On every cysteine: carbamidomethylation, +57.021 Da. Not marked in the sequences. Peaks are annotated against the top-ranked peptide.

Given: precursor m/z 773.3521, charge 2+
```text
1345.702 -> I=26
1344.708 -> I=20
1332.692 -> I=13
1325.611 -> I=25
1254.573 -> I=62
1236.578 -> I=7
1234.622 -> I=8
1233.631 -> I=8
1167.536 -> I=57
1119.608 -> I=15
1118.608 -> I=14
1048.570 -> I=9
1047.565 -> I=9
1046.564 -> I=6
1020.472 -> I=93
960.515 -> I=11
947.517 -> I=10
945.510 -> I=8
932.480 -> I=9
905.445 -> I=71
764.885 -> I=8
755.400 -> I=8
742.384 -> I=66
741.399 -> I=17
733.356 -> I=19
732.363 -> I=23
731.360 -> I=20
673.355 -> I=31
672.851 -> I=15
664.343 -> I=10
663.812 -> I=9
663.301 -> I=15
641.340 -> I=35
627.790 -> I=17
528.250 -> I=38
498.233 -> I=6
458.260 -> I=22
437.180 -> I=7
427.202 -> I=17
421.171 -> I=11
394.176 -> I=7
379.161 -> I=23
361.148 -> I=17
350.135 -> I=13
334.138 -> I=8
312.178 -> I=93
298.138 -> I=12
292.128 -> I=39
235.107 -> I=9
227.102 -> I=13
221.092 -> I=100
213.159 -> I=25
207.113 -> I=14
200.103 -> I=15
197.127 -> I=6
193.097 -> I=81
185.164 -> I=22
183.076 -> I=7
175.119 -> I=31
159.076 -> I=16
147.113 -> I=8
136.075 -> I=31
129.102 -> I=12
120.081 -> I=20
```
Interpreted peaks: y1 = 175.119, y2 = 312.178, y3 = 427.202, y4 = 528.250, y5 = 641.340, y6 = 742.384, y7 = 905.445, y8 = 1020.472, y9 = 1167.536, y10 = 1254.573, y10^2+ = 627.790, y11 = 1325.611, b2 = 221.092, b3 = 292.128, b4 = 379.161, b4-18 = 361.148, a2 = 193.097, int AS = 159.076, int YA-28 = 207.113, int YA = 235.107, int SFD = 350.135, int ASFD = 421.171, immonium F = 120.081, immonium Y = 136.075
Peptide matches:
1. GYASFDYTLTDHR: almost certain
Modifications: none
Chemical formula: C69H96N18O23
Calculated mass: 1544.6896 Da
Error: +0.0 ppm
Cleavages seen: 11 of 12
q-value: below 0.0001
Precursor neutral mass: 1544.690 Da
Order not fixed by the main ion series: G1-Y2

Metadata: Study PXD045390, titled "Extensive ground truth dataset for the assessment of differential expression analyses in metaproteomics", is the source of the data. The peptides come from proteins digested with trypsin. MS/MS on Orbitrap Exploris 480, fragmentation by HCD.